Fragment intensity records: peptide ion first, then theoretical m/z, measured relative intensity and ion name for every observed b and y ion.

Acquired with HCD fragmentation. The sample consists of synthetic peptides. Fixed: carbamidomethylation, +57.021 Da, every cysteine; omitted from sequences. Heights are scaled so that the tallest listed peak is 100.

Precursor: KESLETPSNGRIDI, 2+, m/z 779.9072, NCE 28
BEGIN PEAKS
pic 258.145 intensité 14 = b2
pic 345.177 intensité 10 = b3
pic 458.261 intensité 10 = b4
pic 573.336 intensité 7 = y5
pic 587.304 intensité 17 = b5
pic 600.304 intensité 7 = b11^2
pic 656.846 intensité 7 = b12^2
pic 688.351 intensité 21 = b6
pic 714.360 intensité 38 = b13^2
pic 774.410 intensité 7 = y7
pic 871.463 intensité 100 = y8
pic 972.511 intensité 48 = y9
pic 1101.553 intensité 34 = y10
pic 1214.638 intensité 10 = y11
pic 1301.670 intensité 28 = y12
pic 1430.712 intensité 10 = y13
END PEAKS

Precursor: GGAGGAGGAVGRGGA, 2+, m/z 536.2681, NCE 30
BEGIN PEAKS
pic 115.050 intensité 1 = b2
pic 186.087 intensité 10 = b3
pic 204.098 intensité 2 = y3
pic 243.109 intensité 12 = b4
pic 300.130 intensité 24 = b5
pic 360.199 intensité 3 = y4
pic 371.167 intensité 24 = b6
pic 415.217 intensité 2 = y11^2
pic 417.220 intensité 35 = y5
pic 428.189 intensité 5 = b7
pic 434.723 intensité 5 = b12^2
pic 463.234 intensité 6 = b13^2
pic 485.210 intensité 2 = b8
pic 491.744 intensité 8 = b14^2
pic 516.289 intensité 31 = y6
pic 556.247 intensité 5 = b9
pic 587.326 intensité 16 = y7
pic 644.347 intensité 31 = y8
pic 655.316 intensité 4 = b10
pic 701.369 intensité 100 = y9
pic 772.406 intensité 26 = y10
pic 829.427 intensité 21 = y11
pic 868.438 intensité 2 = b12
pic 886.449 intensité 11 = y12
END PEAKS

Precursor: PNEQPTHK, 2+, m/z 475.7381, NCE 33
BEGIN PEAKS
pic 147.113 intensité 100 = y1
pic 212.103 intensité 42 = b2
pic 284.172 intensité 35 = y2
pic 341.146 intensité 38 = b3
pic 385.219 intensité 14 = y3
pic 427.212 intensité 4 = y7^2
pic 469.204 intensité 16 = b4
pic 482.272 intensité 84 = y4
pic 610.331 intensité 17 = y5
pic 739.373 intensité 31 = y6
pic 853.416 intensité 72 = y7
END PEAKS

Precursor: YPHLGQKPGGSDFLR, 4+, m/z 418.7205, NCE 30
BEGIN PEAKS
pic 175.119 intensité 2 = y1
pic 261.123 intensité 2 = b2
pic 284.648 intensité 3 = b5^2
pic 288.203 intensité 4 = y2
pic 326.179 intensité 42 = y9^3
pic 326.843 intensité 4 = b9^3
pic 348.677 intensité 3 = b6^2
pic 398.182 intensité 18 = b3
pic 412.724 intensité 2 = b7^2
pic 424.717 intensité 13 = y8^2
pic 435.271 intensité 5 = y3
pic 471.253 intensité 5 = y13^3
pic 488.764 intensité 100 = y9^2
pic 489.761 intensité 14 = b9^2
pic 503.604 intensité 4 = y14^3
pic 511.266 intensité 5 = b4
pic 550.298 intensité 3 = y4
pic 568.288 intensité 18 = b5
pic 581.304 intensité 1 = y11^2
pic 637.330 intensité 3 = y5
pic 637.846 intensité 2 = y12^2
pic 694.352 intensité 4 = y6
pic 696.346 intensité 15 = b6
pic 706.376 intensité 2 = y13^2
pic 751.373 intensité 11 = y7
pic 824.441 intensité 1 = b7
pic 848.426 intensité 3 = y8
pic 976.521 intensité 5 = y9
END PEAKS

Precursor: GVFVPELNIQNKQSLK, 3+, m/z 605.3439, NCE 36
BEGIN PEAKS
pic 147.113 intensité 20 = y1
pic 157.097 intensité 21 = b2
pic 260.197 intensité 8 = y2
pic 304.166 intensité 73 = b3
pic 347.229 intensité 17 = y3
pic 403.234 intensité 4 = b4
pic 475.287 intensité 12 = y4
pic 479.788 intensité 5 = y8^2
pic 536.809 intensité 7 = y9^2
pic 593.351 intensité 25 = y10^2
pic 603.382 intensité 14 = y5
pic 657.872 intensité 12 = y11^2
pic 706.399 intensité 100 = y12^2
pic 717.425 intensité 23 = y6
pic 755.933 intensité 6 = y13^2
pic 829.467 intensité 8 = y14^2
pic 845.484 intensité 33 = y7
pic 958.568 intensité 19 = y8
pic 1072.611 intensité 27 = y9
pic 1185.695 intensité 18 = y10
pic 1314.738 intensité 6 = y11
pic 1411.790 intensité 5 = y12
END PEAKS

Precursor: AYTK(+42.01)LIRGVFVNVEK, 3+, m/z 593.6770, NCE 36
BEGIN PEAKS
pic 147.113 intensité 55 = y1
pic 235.108 intensité 33 = b2
pic 276.155 intensité 36 = y2
pic 336.155 intensité 3 = b3
pic 375.224 intensité 20 = y3
pic 489.267 intensité 25 = y4
pic 524.301 intensité 13 = y9^2
pic 580.843 intensité 24 = y10^2
pic 588.335 intensité 12 = y5
pic 596.348 intensité 2 = b10^2
pic 637.385 intensité 47 = y11^2
pic 722.438 intensité 48 = y12^2
pic 735.404 intensité 21 = y6
pic 772.962 intensité 100 = y13^2
pic 854.493 intensité 10 = y14^2
pic 891.493 intensité 9 = y8
pic 945.552 intensité 8 = b8
pic 1160.679 intensité 3 = y10
pic 1273.763 intensité 8 = y11
pic 1404.800 intensité 6 = b12
END PEAKS

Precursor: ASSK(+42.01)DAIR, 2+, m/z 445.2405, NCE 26
BEGIN PEAKS
pic 159.076 intensité 28 = b2
pic 175.119 intensité 17 = y1
pic 288.203 intensité 11 = y2
pic 322.690 intensité 18 = y5^2
pic 359.240 intensité 25 = y3
pic 366.206 intensité 67 = y6^2
pic 409.722 intensité 37 = y7^2
pic 474.267 intensité 100 = y4
pic 531.241 intensité 1 = b5
pic 644.373 intensité 42 = y5
pic 731.405 intensité 85 = y6
pic 818.437 intensité 13 = y7
END PEAKS

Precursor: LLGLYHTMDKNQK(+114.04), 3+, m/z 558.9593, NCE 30
BEGIN PEAKS
pic 227.175 intensité 16 = b2
pic 261.156 intensité 12 = y1
pic 284.197 intensité 5 = b3
pic 389.214 intensité 4 = y2
pic 503.257 intensité 4 = y3
pic 558.267 intensité 18 = y8^2
pic 631.352 intensité 3 = y4
pic 639.798 intensité 11 = y9^2
pic 696.340 intensité 17 = y10^2
pic 724.851 intensité 100 = y11^2
pic 746.379 intensité 5 = y5
pic 781.393 intensité 35 = y12^2
pic 877.420 intensité 8 = y6
pic 978.467 intensité 11 = y7
pic 1115.526 intensité 4 = y8
END PEAKS

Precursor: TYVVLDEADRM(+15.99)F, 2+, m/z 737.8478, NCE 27
BEGIN PEAKS
pic 166.086 intensité 1 = y1
pic 265.118 intensité 100 = b2
pic 313.122 intensité 4 = y2
pic 364.187 intensité 79 = b3
pic 463.255 intensité 24 = b4
pic 469.223 intensité 8 = y3
pic 506.724 intensité 2 = y8^2
pic 556.258 intensité 1 = y9^2
pic 576.339 intensité 5 = b5
pic 581.791 intensité 2 = b10^2
pic 584.250 intensité 10 = y4
pic 605.792 intensité 3 = y10^2
pic 655.287 intensité 16 = y5
pic 691.366 intensité 2 = b6
pic 784.329 intensité 20 = y6
pic 820.409 intensité 1 = b7
pic 899.356 intensité 60 = y7
pic 1012.440 intensité 68 = y8
pic 1111.509 intensité 53 = y9
pic 1162.574 intensité 5 = b10
pic 1210.577 intensité 27 = y10
END PEAKS

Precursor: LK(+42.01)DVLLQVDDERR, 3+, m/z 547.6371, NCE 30
BEGIN PEAKS
pic 166.114 intensité 2 = y2^2
pic 175.119 intensité 2 = y1
pic 230.635 intensité 2 = y3^2
pic 284.197 intensité 10 = b2
pic 288.148 intensité 1 = y4^2
pic 331.220 intensité 1 = y2
pic 399.224 intensité 4 = b3
pic 459.225 intensité 2 = y7^2
pic 460.263 intensité 2 = y3
pic 515.767 intensité 5 = y8^2
pic 572.309 intensité 11 = y9^2
pic 575.290 intensité 2 = y4
pic 621.844 intensité 18 = y10^2
pic 679.357 intensité 100 = y11^2
pic 764.410 intensité 42 = y12^2
END PEAKS

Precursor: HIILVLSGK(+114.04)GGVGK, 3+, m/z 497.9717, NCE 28
BEGIN PEAKS
pic 147.113 intensité 19 = y1
pic 204.134 intensité 16 = y2
pic 251.150 intensité 18 = b2
pic 303.203 intensité 3 = y3
pic 330.195 intensité 10 = y6^2
pic 345.239 intensité 4 = b6^2
pic 358.706 intensité 14 = y7^2
pic 360.224 intensité 4 = y4
pic 364.234 intensité 13 = b3
pic 388.755 intensité 2 = b7^2
pic 402.222 intensité 29 = y8^2
pic 417.246 intensité 29 = y5
pic 458.764 intensité 14 = y9^2
pic 477.318 intensité 52 = b4
pic 576.387 intensité 100 = b5
pic 659.383 intensité 10 = y6
pic 689.471 intensité 21 = b6
pic 716.405 intensité 41 = y7
pic 776.503 intensité 3 = b7
pic 803.437 intensité 79 = y8
pic 916.521 intensité 19 = y9
pic 1015.589 intensité 4 = y10
END PEAKS

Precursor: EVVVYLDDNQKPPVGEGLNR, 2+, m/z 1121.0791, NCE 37
BEGIN PEAKS
pic 175.119 intensité 4 = y1
pic 229.118 intensité 48 = b2
pic 289.162 intensité 3 = y2
pic 328.187 intensité 41 = b3
pic 427.255 intensité 15 = b4
pic 459.267 intensité 14 = y4
pic 588.310 intensité 2 = y5
pic 590.318 intensité 2 = b5
pic 645.331 intensité 12 = y6
pic 841.453 intensité 15 = y8
pic 938.505 intensité 100 = y9
pic 1066.600 intensité 13 = y10
pic 1194.659 intensité 3 = y11
pic 1308.702 intensité 12 = y12
pic 1423.729 intensité 7 = y13
pic 1538.756 intensité 9 = y14
pic 1651.840 intensité 6 = y15
pic 1814.903 intensité 7 = y16
END PEAKS